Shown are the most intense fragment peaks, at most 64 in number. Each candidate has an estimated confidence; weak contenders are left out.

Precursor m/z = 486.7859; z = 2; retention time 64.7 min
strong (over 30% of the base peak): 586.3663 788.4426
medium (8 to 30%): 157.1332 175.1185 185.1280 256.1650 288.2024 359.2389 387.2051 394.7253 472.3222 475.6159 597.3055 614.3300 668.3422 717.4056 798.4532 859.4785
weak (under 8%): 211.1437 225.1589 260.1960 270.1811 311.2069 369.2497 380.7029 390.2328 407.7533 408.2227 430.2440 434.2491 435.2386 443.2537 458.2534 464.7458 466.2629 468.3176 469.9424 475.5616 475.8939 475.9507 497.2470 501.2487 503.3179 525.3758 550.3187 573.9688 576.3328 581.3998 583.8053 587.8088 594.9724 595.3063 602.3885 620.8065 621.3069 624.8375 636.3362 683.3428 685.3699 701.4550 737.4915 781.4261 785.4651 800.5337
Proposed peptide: LAAMNLAIR
Estimated confidence: probable, 90%
Alternatives: LAAMNLALR (unlikely, 10%)
PTMs: none
Molecular formula: C42H77N13O11S
Monoisotopic mass: 971.5586 Da
Share of listed intensity explained: 71%
Order taken from the database: none
Ion assignments, assuming the first:
157.1332  a2
175.1185  y1
185.1280  b2
256.1650  b3
288.2024  y2
359.2389  y3
387.2051  b4
394.7253  y7++
430.2440  y8++
472.3222  y4
501.2487  b5
586.3663  y5
597.3055  b6-NH3
614.3300  b6
668.3422  b7-NH3
685.3699  b7
717.4056  y6
781.4261  b8-NH3
788.4426  y7
798.4532  b8
859.4785  y8

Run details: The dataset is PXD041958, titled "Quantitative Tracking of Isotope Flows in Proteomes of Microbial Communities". Sample conditions: organism: acid mine drainage microbial community; material: biofilm; time: time point 0; setting: laboratory bioreactor, 40 °C, aerobic. Cleaved with trypsin. These are CID spectra acquired on LTQ Orbitrap Velos.